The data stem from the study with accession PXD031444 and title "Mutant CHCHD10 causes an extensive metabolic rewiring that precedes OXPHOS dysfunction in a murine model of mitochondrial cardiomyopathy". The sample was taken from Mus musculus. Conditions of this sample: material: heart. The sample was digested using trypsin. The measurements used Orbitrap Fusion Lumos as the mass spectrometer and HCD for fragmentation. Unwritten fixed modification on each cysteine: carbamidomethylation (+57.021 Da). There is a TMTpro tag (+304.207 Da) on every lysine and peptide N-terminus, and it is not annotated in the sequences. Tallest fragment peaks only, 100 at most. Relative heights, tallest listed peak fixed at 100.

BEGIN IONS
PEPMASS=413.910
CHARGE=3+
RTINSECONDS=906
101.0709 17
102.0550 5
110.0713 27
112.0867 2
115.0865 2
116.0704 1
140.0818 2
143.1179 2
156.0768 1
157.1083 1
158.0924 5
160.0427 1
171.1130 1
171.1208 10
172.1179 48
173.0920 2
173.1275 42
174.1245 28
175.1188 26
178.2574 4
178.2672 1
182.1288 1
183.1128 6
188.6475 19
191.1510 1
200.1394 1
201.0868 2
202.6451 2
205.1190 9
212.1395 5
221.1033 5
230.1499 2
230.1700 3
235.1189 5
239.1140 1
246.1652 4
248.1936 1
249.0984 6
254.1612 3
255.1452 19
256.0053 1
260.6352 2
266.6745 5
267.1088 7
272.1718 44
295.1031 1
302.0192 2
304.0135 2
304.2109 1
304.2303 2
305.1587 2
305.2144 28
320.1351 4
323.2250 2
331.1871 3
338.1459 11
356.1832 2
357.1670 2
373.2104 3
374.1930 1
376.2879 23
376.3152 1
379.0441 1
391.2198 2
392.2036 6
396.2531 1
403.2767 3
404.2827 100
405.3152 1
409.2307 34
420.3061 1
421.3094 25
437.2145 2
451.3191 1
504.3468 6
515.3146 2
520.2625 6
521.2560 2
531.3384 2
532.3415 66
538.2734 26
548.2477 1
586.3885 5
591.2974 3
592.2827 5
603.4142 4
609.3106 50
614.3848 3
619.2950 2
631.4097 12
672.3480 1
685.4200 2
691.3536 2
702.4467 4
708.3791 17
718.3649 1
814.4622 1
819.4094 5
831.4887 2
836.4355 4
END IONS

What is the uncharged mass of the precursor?
1238.708 Da; that is (m/z − 1.00728) times 3.

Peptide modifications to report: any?
Modifications to report: none.

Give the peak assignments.
101.0709 is immonium Q; 102.0550 is immonium E; 110.0713 is immonium H; 112.0867 is immonium R-NH3; 143.1179 is int VA-CO; 157.1083 is y1-H2O; 158.0924 is y1-NH3; 171.1130 is int VA; 173.0920 is int AE-CO; 175.1188 is y1; 201.0868 is int AE; 205.1190 is y3++; 235.1189 is int HP; 239.1140 is int EH-CO; 249.0984 is int EH-H2O; 254.1612 is y2-H2O; 255.1452 is y2-NH3; 260.6352 is y4-H2O++; 267.1088 is int EH; 272.1718 is y2; 305.1587 is y5++; 305.2144 is tag ion; 320.1351 is int AEH-H2O; 338.1459 is int AEH; 376.2879 is a1; 391.2198 is y3-H2O; 392.2036 is y3-NH3; 404.2827 is b1; 409.2307 is y3; 437.2145 is int VAEH; 504.3468 is a2; 515.3146 is b2-NH3; 520.2625 is y4-H2O; 532.3415 is b2; 538.2734 is y4; 591.2974 is y5-H2O; 592.2827 is y5-NH3; 603.4142 is a3; 609.3106 is y5; 614.3848 is b3-NH3; 631.4097 is b3; 685.4200 is b4-NH3; 691.3536 is y6-NH3; 702.4467 is b4; 708.3791 is y6; 814.4622 is b5-NH3; 819.4094 is y7-NH3; 831.4887 is b5; 836.4355 is y7

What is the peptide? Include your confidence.
VQVAEHPR, 99%